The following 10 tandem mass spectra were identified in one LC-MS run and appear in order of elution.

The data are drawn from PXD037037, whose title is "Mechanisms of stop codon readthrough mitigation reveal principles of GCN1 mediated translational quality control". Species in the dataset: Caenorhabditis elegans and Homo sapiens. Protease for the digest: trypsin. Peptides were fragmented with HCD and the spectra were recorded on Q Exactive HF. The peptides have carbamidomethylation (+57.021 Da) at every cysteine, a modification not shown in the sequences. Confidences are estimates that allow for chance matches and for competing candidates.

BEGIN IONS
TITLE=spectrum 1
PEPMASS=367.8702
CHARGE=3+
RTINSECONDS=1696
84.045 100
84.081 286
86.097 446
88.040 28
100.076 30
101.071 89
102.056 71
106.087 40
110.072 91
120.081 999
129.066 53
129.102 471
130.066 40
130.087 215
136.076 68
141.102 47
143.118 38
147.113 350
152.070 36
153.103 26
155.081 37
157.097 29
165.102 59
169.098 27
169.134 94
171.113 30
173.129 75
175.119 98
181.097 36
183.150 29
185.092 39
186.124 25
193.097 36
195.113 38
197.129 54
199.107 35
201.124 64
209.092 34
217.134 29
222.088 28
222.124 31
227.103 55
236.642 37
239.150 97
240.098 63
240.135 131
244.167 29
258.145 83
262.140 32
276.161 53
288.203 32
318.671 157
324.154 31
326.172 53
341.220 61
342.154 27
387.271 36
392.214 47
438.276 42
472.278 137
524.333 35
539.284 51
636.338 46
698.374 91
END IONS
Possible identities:
1) FQKPEPVEK: highly likely, 90%
Chemical formula: C51H80N12O15; Protein's organism: Caenorhabditis elegans; Order taken from the database: F1-Q2, P4-E5, P6-E8
Fragment assignments: {"imm(E-H2O)": 84.05, "imm(K-NH3)": 84.08, "imm(Q)": 101.07, "imm(E)": 102.06, "imm(F)": 120.08, "y1-H2O": 129.10, "y2-NH3(2+)": 130.07, "y1-NH3": 130.09, "y1": 147.11, "y4(2+)": 236.64, "y2-H2O": 258.15, "y7(3+)": 276.16, "int. PEP": 324.15, "int. EPV": 326.17, "y4": 472.28, "y6": 698.37}

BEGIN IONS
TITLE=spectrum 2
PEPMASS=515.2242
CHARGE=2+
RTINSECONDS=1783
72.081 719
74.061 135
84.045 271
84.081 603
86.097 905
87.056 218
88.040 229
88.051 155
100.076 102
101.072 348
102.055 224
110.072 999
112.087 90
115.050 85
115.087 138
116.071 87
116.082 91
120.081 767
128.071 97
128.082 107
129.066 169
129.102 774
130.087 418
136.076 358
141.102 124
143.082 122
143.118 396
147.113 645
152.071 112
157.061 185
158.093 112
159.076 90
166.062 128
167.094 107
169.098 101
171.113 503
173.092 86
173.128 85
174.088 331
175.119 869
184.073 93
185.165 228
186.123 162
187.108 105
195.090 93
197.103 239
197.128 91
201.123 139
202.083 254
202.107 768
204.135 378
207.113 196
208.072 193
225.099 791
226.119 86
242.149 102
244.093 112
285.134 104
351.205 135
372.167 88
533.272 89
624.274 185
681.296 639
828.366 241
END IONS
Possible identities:
1) NSFGGGGYDR: highly likely, 90%
Chemical formula: C43H60N14O16; Protein's organism: Caenorhabditis elegans; Order taken from the database: N1-S2, G5-D9
Fragment assignments: {"a1": 87.06, "imm(D)": 88.04, "imm(R-NH3)": 112.09, "imm(F)": 120.08, "imm(Y)": 136.08, "y1-NH3": 158.09, "a2": 174.09, "y1": 175.12, "b2-H2O": 184.07, "b2": 202.08, "y6": 624.27, "y7": 681.30, "y8": 828.37}

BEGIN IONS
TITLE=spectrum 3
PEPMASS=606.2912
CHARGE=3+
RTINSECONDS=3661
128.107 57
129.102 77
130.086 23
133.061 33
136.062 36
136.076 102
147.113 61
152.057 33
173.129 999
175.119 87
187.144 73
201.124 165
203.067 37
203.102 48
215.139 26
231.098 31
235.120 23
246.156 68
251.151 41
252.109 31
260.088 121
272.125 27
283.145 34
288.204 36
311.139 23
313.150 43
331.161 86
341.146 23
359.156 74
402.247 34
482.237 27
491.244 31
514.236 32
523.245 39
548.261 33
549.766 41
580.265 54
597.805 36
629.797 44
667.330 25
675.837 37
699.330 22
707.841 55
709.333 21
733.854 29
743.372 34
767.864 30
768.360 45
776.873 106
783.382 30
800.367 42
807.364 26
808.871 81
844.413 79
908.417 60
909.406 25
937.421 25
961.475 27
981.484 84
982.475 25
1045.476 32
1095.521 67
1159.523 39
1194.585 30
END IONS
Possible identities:
1) SISDGVVNHTEM[Oxidation]ENLR: almost certain, 99%
Chemical formula: C73H121N23O29S; Protein's organism: Caenorhabditis elegans; Order taken from the database: S1-I2, S3-D4, G5-V6, E11-E13
Fragment assignments: {"a2": 173.13, "y1": 175.12, "b2": 201.12, "int. SD": 203.07, "int. TE-CO": 203.10, "int. TE": 231.10, "int. NH": 252.11, "int. SDG": 260.09, "int. DGV": 272.13, "y2": 288.20, "int. SDGV": 359.16, "y3": 402.25, "y8-CH4SO(2+)": 491.24, "y8-H2O(2+)": 514.24, "y8(2+)": 523.25, "y9-CH4SO(2+)": 548.26, "y9(2+)": 580.27, "y10(2+)": 629.80, "y12-NH3(2+)": 699.33, "y12(2+)": 707.84, "y6-CH4SO": 743.37, "y14-CH4SO(2+)": 776.87, "y6": 807.36, "y14(2+)": 808.87, "y7-CH4SO": 844.41, "y7": 908.42, "y8-CH4SO": 981.48, "y8": 1045.48, "y9-CH4SO": 1095.52, "y9": 1159.52, "y10-CH4SO": 1194.59}

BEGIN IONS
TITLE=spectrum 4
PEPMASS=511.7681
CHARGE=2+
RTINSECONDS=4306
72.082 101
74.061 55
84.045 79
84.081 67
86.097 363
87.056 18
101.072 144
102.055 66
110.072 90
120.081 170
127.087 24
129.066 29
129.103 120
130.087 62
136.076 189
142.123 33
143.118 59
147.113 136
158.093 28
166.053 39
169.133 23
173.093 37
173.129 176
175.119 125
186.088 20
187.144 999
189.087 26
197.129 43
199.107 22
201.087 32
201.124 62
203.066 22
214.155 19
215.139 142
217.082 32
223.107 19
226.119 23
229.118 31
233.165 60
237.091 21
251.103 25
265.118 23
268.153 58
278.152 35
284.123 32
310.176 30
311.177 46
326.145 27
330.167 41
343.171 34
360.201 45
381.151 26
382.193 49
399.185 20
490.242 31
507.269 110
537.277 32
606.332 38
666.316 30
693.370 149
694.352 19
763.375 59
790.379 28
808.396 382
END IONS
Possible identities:
1) TIDSVFGQR: almost certain, 99%
Chemical formula: C44H71N13O15; Protein's organism: Caenorhabditis elegans; Order taken from the database: T1-I2, G7-Q8
Fragment assignments: {"imm(V)": 72.08, "a1": 74.06, "imm(Q-NH3)": 84.05, "imm(L/I)": 86.10, "imm(Q)": 101.07, "imm(F)": 120.08, "y1-NH3": 158.09, "y1": 175.12, "int. GQ": 186.09, "a2": 187.14, "b2-H2O": 197.13, "int. ID-CO": 201.12, "int. DS": 203.07, "b2": 215.14, "int. ID": 229.12, "b3": 330.17, "y3-NH3": 343.17, "y3": 360.20, "b4-H2O": 399.19, "y4-NH3": 490.24, "y4": 507.27, "y5": 606.33, "y6": 693.37, "y7-H2O": 790.38, "y7": 808.40}

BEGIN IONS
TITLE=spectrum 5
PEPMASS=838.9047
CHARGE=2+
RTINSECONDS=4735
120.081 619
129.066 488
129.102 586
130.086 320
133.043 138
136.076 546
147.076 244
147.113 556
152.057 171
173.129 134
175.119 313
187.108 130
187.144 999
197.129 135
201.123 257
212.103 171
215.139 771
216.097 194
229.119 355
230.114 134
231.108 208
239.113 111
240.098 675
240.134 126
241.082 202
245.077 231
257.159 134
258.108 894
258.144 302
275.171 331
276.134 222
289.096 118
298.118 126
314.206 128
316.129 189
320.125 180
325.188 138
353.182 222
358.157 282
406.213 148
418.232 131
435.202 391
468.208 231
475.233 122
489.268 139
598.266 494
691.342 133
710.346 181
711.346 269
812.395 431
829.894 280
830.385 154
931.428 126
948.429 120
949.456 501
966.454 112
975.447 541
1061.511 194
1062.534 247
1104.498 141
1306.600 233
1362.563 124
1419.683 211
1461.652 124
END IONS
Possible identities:
1) EQIDELHTIYCQK: almost certain, 99%
Chemical formula: C72H113N19O25S; Protein's organism: Caenorhabditis elegans; Order taken from the database: E1-Q2, D4-E5
Fragment assignments: {"y1-H2O": 129.10, "y1-NH3": 130.09, "imm(C(cam))": 133.04, "imm(Y)": 136.08, "y1": 147.11, "int. TI-CO": 187.14, "int. TI-H2O": 197.13, "int. ID-CO": 201.12, "int. TI": 215.14, "int. ID": 229.12, "a2": 230.11, "int. HT": 239.11, "b2-H2O": 240.10, "b2-NH3": 241.08, "int. DE": 245.08, "y2-H2O": 257.16, "b2": 258.11, "y2-NH3": 258.14, "y2": 275.17, "int. CQ": 289.10, "b3-H2O": 353.18, "y3": 435.20, "b4-H2O": 468.21, "y7(2+)": 475.23, "y4": 598.27, "y11(2+)": 710.35, "y5": 711.35, "y6": 812.40, "precursor-H2O(2+)": 829.89, "precursor-NH3(2+)": 830.39, "b8-H2O": 948.43, "y7": 949.46, "b8": 966.45, "b9-H2O": 1061.51, "y8": 1062.53, "y10": 1306.60, "y11": 1419.68}

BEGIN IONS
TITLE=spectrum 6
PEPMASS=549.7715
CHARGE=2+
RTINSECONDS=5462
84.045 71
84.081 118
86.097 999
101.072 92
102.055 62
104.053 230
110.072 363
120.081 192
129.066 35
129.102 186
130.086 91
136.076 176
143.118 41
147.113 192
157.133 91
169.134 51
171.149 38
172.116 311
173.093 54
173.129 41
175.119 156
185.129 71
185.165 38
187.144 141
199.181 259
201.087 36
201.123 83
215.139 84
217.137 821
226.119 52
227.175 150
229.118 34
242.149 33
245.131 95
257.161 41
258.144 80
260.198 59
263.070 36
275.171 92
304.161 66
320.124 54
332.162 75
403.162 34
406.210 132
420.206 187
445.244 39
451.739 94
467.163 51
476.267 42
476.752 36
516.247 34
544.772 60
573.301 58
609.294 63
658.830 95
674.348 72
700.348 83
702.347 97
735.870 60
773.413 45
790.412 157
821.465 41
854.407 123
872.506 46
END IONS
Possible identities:
1) MIGFDM[Oxidation]IQK: highly likely, 90%
Chemical formula: C48H79N11O14S2; Protein's organism: Caenorhabditis elegans; Order taken from the database: M1-I2, G3-I7
Fragment assignments: {"imm(Q-NH3)": 84.05, "imm(K-NH3)": 84.08, "imm(L/I)": 86.10, "imm(Q)": 101.07, "imm(M)": 104.05, "imm(F)": 120.08, "y1-H2O": 129.10, "y1-NH3": 130.09, "y1": 147.11, "a2": 217.14, "b2": 245.13, "y2-H2O": 257.16, "y2-NH3": 258.14, "y2": 275.17, "int. GFD": 320.12, "int. GFDM[Oxidation]": 467.16, "y7-CH4SO": 790.41, "y7": 854.41}

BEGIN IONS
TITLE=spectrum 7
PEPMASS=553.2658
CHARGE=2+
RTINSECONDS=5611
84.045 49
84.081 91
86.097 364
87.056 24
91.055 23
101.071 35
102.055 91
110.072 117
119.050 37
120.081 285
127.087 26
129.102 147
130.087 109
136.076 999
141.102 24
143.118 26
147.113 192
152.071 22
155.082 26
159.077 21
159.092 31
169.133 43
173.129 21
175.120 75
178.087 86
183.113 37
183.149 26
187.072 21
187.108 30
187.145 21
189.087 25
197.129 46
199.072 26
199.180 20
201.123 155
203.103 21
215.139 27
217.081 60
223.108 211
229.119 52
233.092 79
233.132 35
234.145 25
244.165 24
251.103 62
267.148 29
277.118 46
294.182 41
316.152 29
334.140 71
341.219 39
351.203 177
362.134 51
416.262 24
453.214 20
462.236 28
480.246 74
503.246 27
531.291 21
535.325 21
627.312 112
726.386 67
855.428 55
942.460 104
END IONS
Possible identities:
1) YSEVFEGFK: almost certain, 99%
Chemical formula: C53H72N10O16; Protein's organism: Caenorhabditis elegans; Order taken from the database: none
Fragment assignments: {"imm(E-H2O)": 84.05, "imm(K-NH3)": 84.08, "imm(E)": 102.06, "imm(F)": 120.08, "y1-H2O": 129.10, "y1-NH3": 130.09, "imm(Y)": 136.08, "y1": 147.11, "int. EG-CO": 159.08, "int. EG": 187.07, "int. SE-CO": 189.09, "int. SE-H2O": 199.07, "int. EV-CO": 201.12, "int. SE": 217.08, "a2": 223.11, "int. EV": 229.12, "b2-H2O": 233.09, "b2": 251.10, "int. FE": 277.12, "y2": 294.18, "int. SEV": 316.15, "int. FEG": 334.14, "y3": 351.20, "b3-H2O": 362.13, "y4-H2O": 462.24, "y4": 480.25, "y5": 627.31, "y6": 726.39, "y7": 855.43, "y8": 942.46}

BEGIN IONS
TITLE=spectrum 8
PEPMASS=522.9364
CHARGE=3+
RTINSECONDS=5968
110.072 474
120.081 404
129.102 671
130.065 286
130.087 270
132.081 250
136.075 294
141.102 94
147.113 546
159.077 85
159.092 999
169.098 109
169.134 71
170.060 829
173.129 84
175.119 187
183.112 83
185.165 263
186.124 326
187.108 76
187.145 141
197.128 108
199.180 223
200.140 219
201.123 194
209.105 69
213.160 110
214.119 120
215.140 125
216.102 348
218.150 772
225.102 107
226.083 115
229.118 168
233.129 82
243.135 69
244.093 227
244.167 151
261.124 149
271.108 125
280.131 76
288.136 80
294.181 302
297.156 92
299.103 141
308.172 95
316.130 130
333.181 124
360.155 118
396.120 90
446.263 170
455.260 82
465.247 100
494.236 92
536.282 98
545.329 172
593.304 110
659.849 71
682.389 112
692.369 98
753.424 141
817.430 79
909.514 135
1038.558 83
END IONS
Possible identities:
1) WENVEGVAHVIDAK: almost certain, 99%
Chemical formula: C70H107N19O22; Protein's organism: Caenorhabditis elegans; Order taken from the database: W1-E2, N3-V4, G6-V7
Fragment assignments: {"imm(H)": 110.07, "y1-H2O": 129.10, "y1-NH3": 130.09, "y1": 147.11, "imm(W)": 159.09, "y2-H2O": 200.14, "y2-NH3": 201.12, "y2": 218.15, "a2": 288.14, "int. VAH": 308.17, "b2": 316.13, "y3": 333.18, "y4": 446.26, "y9(2+)": 455.26, "int. HVID": 465.25, "y5": 545.33, "y6": 682.39, "y7": 753.42, "y9": 909.51, "y10": 1038.56}

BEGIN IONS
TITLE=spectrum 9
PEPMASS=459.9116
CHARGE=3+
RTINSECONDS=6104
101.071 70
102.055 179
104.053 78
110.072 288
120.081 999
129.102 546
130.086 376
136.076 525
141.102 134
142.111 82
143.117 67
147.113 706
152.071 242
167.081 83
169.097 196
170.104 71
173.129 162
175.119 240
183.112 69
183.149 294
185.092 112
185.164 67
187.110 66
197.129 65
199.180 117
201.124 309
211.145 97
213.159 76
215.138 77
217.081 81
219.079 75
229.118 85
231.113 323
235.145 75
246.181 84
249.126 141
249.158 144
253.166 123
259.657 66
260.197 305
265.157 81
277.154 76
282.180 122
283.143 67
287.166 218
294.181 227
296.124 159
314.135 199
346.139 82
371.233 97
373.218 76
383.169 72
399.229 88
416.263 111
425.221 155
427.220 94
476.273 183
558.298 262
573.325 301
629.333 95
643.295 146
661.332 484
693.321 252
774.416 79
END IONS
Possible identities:
1) YIEVFPAGGAPTR: highly likely, 90%
Chemical formula: C64H96N16O18; Protein's organism: Caenorhabditis elegans; Order taken from the database: Y1-I2, E3-P6, G8-A10, P11-T12
Fragment assignments: {"imm(E)": 102.06, "imm(F)": 120.08, "imm(Y)": 136.08, "y1": 175.12, "y3(2+)": 187.11, "a2": 249.16, "b2": 277.15, "y3": 373.22, "y6": 558.30, "y7": 629.33}

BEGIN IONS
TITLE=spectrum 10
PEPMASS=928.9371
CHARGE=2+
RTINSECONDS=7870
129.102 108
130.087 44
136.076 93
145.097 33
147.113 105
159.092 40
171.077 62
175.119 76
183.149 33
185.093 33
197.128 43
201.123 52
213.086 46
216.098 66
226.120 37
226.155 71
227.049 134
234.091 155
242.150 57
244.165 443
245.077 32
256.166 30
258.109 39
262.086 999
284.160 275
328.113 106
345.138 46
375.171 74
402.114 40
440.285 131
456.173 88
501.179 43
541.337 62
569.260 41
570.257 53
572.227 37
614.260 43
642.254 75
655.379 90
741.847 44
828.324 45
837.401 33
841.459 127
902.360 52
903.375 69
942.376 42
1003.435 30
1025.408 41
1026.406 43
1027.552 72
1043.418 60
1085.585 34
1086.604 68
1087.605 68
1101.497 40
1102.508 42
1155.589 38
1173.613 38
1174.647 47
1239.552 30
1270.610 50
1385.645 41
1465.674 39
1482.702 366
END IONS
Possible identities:
1) TCIPDDQWWNTPVPK: almost certain, 99%
Chemical formula: C84H121N21O25S; Protein's organism: Caenorhabditis elegans; Order taken from the database: T1-C2, P12-V13
Fragment assignments: {"y1-H2O": 129.10, "y1-NH3": 130.09, "y1": 147.11, "imm(W)": 159.09, "int. PD-CO": 185.09, "int. PV": 197.13, "int. PD": 213.09, "int. NT": 216.10, "y2-H2O": 226.16, "a2": 234.09, "y2": 244.17, "b2": 262.09, "int. PDD": 328.11, "b3": 375.17, "y4": 440.29, "int. PDDQ": 456.17, "y5": 541.34, "int. PDDQW": 642.25, "y6": 655.38, "y12(2+)": 741.85, "y7": 841.46, "y8": 1027.55, "y9": 1155.59, "y10": 1270.61, "y11": 1385.65, "y12-NH3": 1465.67, "y12": 1482.70}